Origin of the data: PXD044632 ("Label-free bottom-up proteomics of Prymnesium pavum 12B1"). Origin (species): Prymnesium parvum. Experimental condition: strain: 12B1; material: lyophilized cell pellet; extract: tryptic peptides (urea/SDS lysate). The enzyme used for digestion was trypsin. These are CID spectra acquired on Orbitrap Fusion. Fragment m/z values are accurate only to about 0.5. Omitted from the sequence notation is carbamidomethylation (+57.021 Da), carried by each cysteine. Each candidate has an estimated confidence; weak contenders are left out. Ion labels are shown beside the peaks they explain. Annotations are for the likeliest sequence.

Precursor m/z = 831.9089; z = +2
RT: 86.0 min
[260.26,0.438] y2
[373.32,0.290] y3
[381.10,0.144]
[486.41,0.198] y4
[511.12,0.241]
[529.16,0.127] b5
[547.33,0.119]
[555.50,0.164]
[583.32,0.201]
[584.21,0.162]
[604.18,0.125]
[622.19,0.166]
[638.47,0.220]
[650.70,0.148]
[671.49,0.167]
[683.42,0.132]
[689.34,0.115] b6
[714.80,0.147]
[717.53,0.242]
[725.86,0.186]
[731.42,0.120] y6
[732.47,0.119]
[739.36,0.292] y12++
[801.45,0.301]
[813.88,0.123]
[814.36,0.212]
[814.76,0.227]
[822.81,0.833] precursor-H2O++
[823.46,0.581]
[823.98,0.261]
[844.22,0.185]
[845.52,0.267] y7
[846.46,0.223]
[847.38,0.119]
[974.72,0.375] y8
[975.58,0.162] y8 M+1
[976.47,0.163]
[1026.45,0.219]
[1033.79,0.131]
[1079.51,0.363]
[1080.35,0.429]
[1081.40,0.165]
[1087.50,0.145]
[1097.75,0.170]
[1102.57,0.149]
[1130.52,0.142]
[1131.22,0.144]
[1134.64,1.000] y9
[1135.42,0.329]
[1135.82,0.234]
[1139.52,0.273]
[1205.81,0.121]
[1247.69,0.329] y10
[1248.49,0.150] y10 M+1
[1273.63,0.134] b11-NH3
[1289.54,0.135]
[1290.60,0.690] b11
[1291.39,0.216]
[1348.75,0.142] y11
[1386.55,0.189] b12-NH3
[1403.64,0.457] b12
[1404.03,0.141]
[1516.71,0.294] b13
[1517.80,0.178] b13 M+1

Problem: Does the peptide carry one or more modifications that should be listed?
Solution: Modifications to report: none.

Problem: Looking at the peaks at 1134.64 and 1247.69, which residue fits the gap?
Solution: The gap comes to 113.05. The residue that fits is leucine or isoleucine (L/I), residue mass 113.08.

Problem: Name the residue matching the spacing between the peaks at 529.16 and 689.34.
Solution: Gap of 160.18 observed, consistent with residue mass 160.03 for cysteine (C) with carbamidomethylation.

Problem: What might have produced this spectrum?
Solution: ANETLCENNMLILK
Confidence in the match: 0.99

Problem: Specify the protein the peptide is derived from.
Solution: Importin N-terminal domain-containing protein (AB1Y20_007671, A0AB34IY86), residues 159 to 172.

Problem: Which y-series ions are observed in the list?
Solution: y2, y3, y4, y6, y7, y8, y9, y10, y11 and y12.

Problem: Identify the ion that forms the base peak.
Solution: Peak m/z 1134.64 -> y9: the last 9 residues (CENNMLILK), charge 1+.